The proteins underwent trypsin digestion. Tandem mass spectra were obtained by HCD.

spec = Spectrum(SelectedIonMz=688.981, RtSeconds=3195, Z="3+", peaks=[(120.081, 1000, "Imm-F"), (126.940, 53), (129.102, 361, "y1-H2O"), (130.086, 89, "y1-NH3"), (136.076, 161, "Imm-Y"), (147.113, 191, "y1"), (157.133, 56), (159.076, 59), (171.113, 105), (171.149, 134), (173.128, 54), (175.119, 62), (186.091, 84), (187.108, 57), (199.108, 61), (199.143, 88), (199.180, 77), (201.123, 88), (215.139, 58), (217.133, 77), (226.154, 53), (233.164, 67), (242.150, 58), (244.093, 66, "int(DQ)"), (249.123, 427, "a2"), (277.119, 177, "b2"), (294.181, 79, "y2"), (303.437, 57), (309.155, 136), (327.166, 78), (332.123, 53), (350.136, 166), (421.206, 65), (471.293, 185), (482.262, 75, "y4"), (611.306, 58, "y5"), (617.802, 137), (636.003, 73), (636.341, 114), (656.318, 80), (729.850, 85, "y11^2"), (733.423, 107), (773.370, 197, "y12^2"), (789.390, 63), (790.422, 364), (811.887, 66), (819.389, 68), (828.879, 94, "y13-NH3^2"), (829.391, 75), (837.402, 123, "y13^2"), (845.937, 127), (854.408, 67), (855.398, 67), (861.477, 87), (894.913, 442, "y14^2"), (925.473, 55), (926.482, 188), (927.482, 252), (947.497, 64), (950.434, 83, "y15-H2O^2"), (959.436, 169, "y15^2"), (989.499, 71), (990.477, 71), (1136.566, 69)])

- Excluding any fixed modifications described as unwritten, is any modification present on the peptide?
  No modification to report.

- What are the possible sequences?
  {"FEDQSYQDRWVESTFK": 0.99}

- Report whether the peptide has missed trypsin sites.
  1 in total, after R9.

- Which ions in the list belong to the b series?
  b2.

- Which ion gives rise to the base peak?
  At m/z 120.081: Imm-F, corresponding to the immonium ion of phenylalanine.